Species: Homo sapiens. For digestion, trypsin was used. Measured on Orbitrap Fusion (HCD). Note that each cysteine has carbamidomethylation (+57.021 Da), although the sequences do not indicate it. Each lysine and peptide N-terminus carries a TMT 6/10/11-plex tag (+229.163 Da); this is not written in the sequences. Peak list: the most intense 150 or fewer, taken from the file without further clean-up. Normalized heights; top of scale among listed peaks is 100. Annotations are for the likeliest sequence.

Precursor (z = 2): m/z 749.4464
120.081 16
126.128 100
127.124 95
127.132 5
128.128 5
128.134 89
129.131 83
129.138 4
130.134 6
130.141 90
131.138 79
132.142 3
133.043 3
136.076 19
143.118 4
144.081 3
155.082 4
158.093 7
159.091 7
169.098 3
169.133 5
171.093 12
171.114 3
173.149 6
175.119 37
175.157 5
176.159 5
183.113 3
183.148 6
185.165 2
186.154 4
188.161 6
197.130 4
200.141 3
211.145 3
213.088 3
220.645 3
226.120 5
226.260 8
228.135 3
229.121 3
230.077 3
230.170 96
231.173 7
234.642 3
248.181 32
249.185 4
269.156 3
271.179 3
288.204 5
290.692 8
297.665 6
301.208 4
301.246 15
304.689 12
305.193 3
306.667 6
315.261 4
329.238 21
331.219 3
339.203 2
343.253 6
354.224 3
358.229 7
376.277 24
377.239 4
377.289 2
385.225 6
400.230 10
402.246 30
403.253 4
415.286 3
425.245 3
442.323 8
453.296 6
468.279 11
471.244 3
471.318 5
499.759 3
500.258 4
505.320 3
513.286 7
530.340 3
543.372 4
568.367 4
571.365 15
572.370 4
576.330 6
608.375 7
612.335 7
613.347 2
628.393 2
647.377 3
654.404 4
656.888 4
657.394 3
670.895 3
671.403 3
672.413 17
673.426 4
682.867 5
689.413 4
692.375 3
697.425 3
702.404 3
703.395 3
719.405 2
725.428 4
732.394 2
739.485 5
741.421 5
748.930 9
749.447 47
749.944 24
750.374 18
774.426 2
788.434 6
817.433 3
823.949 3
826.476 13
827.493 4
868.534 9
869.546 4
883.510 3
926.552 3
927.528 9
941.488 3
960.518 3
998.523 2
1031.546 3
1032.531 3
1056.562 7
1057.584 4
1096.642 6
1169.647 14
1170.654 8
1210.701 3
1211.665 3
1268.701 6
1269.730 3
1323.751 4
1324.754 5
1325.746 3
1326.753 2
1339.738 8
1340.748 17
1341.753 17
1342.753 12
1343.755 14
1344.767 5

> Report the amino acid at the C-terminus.
R = arginine.

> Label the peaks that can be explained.
175.12 y1 +R, 288.20 y2 +I, 402.25 y3 +N, 826.48 y7, 927.53 y8 +T, 1056.56 y9 +E, 1169.65 y10 +L, 329.24 b1 +V, 442.32 b2 +L, 571.37 b3 +E, 672.41 b4 +T, 868.53 b6 +PV, 1096.64 b8 +ID, 1210.70 b9 +N, 158.09 y1-NH3, 271.18 y2-NH3, 576.33 y10-H2O²⁺, 654.40 b4-H2O, 301.25 a1, 543.37 a3, 749.45 precursor²⁺, 230.17 tag ion, 126.13 reporter, 127.12 reporter, 127.13 reporter, 128.13 reporter, 128.13 reporter, 129.13 reporter, 129.14 reporter, 130.13 reporter, 130.14 reporter, 131.14 reporter, 132.14 reporter iso1, 231.17 tag ion iso1, 403.25 y3 iso1, 572.37 b3 iso1, 749.94 precursor²⁺ iso1, 1170.65 y10 iso1

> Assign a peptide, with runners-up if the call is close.
  VLETPVIDNIR (0.99)

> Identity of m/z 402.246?
The annotation at m/z 402.246 is y3, which stands for the last 3 residues (NIR), charge 1+.

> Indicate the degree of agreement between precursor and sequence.
Error in ppm: +1.1 (calculated m/z 749.4455).

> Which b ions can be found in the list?
b1, b2, b3, b4, b6, b8 and b9.